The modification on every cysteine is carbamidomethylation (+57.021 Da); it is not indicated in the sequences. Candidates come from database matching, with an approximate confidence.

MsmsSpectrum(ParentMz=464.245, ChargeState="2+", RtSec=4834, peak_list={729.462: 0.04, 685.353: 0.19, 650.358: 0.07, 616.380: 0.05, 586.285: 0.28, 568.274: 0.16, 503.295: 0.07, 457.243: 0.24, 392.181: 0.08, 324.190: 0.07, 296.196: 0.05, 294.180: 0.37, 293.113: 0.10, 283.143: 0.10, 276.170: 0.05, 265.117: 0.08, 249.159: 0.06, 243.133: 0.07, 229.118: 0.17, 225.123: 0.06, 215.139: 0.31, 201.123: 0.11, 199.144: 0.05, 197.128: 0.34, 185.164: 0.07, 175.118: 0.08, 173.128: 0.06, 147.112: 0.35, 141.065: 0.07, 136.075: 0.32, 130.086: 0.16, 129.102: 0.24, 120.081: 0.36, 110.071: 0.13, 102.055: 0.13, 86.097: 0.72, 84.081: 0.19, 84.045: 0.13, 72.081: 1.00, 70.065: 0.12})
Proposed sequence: ELVEYFK (prob. 99%)
Modifications: none; Theoretical neutral mass: 926.4749 Da; Share of listed intensity explained: 81%; Bond coverage: 5 of 6; Organism: Mytilus edulis; Neutral mass: 926.475 Da; Residues whose order the peaks leave open: E1-L2
Fragment matches:
72.081 Imm-V
84.045 Imm-E-H2O
84.081 Imm-K-NH3
86.097 Imm-L/I
102.055 a1
120.081 Imm-F
129.102 y1-H2O
130.086 y1-NH3
136.075 Imm-Y
147.112 y1
201.123 int. VE-CO
215.139 a2
225.123 b2-H2O
229.118 int. VE
243.133 b2
265.117 int. EY-CO
276.170 y2-H2O
293.113 int. EY
294.180 y2
324.190 b3-H2O
392.181 int. VEY
457.243 y3
568.274 y4-H2O
586.285 y4
685.353 y5

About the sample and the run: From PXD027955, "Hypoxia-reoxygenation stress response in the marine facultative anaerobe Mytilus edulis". The origin of the sample is Mytilus edulis. The sample: material: digestive gland mitochondria; extract: phosphoprotein enrichment; treatment: hypoxia-reoxygenation (10 min anoxia, 15 min reoxygenation). Proteins were cut into peptides with trypsin. Instrument for these spectra: Q Exactive.